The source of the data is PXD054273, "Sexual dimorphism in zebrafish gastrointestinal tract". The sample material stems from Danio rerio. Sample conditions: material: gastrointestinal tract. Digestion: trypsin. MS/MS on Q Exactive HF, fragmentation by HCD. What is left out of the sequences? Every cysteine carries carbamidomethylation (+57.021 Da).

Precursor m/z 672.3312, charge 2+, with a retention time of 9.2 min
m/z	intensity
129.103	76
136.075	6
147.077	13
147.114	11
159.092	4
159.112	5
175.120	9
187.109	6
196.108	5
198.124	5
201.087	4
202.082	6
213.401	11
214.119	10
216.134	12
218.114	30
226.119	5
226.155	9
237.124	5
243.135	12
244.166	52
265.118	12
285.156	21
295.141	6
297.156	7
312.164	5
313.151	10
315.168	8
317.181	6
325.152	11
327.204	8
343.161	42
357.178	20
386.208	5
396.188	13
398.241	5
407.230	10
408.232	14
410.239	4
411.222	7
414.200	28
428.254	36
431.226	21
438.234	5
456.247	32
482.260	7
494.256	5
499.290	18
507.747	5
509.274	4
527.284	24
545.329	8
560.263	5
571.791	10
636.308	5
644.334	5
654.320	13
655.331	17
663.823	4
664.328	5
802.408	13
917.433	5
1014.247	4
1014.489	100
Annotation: 175.120 [y1], 202.082 [b2], 312.164 [b3-H2O], 313.151 [b3-NH3], 357.178 [y6-H2O++], 507.747 [y9++], 571.791 [y10++], 663.823 [precursor-NH3++], 664.328 [precursor-NH3++ iso1], 802.408 [y7], 917.433 [y8], 1014.489 [y9]
Suggested sequence: NSKPDANEALER [very likely, 90%]
Modifications: none
Monoisotopic mass: 1342.6477 Da
Intensity explained: 22%
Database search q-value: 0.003
Protein match: Chloride intracellular channel 4 (clic4, Q7ZTT4)
Protein's organism: Danio rerio
Measured neutral mass: 1342.648 Da
Residues whose order the peaks leave open: N1-S2, A6-E11